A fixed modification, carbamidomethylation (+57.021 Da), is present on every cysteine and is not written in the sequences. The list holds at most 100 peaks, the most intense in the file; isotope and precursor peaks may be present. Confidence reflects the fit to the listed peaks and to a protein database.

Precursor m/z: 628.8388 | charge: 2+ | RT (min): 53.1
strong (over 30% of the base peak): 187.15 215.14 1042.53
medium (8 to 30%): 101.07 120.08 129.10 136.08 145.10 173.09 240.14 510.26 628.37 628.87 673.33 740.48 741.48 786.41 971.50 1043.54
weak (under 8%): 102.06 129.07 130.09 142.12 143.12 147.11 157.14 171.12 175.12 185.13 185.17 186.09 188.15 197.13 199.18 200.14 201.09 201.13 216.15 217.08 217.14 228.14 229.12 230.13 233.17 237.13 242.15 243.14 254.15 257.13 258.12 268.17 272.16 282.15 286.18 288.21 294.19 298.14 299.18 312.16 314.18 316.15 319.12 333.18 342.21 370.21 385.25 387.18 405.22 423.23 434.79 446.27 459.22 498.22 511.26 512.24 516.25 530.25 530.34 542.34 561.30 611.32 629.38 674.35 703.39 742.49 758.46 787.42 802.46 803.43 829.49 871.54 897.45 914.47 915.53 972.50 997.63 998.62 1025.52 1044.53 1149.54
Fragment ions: 101.07 [imm. Q], 102.06 [imm. E], 120.08 [imm. F], 129.07 [int AG], 129.10 [y1-H2O], 130.09 [y1-NH3], 136.08 [imm. Y], 147.11 [y1], 157.14 [int LA-CO], 185.13 [int LA], 186.09 [int GQ], 187.15 [a2], 188.15 [a2+i], 197.13 [b2-H2O], 215.14 [b2], 216.15 [b2+i], 217.08 [int SE], 242.15 [int QL], 257.13 [int AGQ], 268.17 [b3-H2O], 286.18 [b3], 294.19 [y2], 370.21 [int LAGQ], 405.22 [y3-H2O], 423.23 [y3], 510.26 [y4], 511.26 [y4+i], 673.33 [y5], 786.41 [y6], 787.42 [y6+i], 897.45 [y7-NH3], 914.47 [y7], 971.50 [y8], 972.50 [y8+i], 1025.52 [y9-NH3], 1042.53 [y9], 1043.54 [y9+i], 1044.53 [y9+2i]
Suggested sequence: TLAGQLYSEFK (0.99)
Calculated mass: 1255.6449 Da | Error: +14.5 ppm | Share of listed intensity explained: 62% | Species: Brochothrix thermosphacta | Observed mass: 1255.663 Da | Order taken from the database: T1-L2

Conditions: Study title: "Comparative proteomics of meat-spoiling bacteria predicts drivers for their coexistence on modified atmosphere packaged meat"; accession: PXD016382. Conditions of this sample: material: bacterial cells; medium: meat simulation medium; time: exponential growth phase. For digestion, trypsin was used. Precursors were fragmented using HCD; instrument: Q Exactive HF-X.